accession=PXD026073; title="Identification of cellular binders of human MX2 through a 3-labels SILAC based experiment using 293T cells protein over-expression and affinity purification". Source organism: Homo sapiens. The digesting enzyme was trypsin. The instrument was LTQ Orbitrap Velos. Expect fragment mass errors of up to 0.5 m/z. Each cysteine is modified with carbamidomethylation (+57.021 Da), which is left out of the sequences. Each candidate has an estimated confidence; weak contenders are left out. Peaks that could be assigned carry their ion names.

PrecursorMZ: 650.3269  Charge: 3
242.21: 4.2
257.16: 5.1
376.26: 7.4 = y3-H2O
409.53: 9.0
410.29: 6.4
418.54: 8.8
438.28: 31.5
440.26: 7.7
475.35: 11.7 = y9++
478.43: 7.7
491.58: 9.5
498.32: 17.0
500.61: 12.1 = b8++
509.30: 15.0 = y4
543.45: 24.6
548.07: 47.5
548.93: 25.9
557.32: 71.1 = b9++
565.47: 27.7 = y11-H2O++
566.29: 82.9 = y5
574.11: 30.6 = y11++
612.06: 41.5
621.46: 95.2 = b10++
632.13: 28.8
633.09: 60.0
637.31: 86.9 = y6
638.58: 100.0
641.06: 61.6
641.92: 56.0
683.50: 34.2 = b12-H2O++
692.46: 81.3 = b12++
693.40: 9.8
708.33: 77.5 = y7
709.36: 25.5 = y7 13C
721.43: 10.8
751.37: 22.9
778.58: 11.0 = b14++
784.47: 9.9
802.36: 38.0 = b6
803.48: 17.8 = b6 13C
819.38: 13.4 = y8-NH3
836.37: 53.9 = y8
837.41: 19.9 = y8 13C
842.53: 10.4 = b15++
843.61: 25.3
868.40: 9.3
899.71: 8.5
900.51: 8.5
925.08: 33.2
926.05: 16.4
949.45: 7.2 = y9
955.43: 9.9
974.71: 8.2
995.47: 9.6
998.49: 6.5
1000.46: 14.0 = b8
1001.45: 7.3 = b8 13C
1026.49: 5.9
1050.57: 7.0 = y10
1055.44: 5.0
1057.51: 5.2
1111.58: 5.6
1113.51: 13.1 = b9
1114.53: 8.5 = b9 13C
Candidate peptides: {"FSR[Label:13C(6)]EEFPTLQAAGDQDK[Label:2H(4)]": 0.99}
Modified residues: a heavy SILAC label on R3 and a SILAC label on K17
Intensity explained: 54%
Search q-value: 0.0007
Species: Homo sapiens
Order taken from the database: F1-F6, D16-K17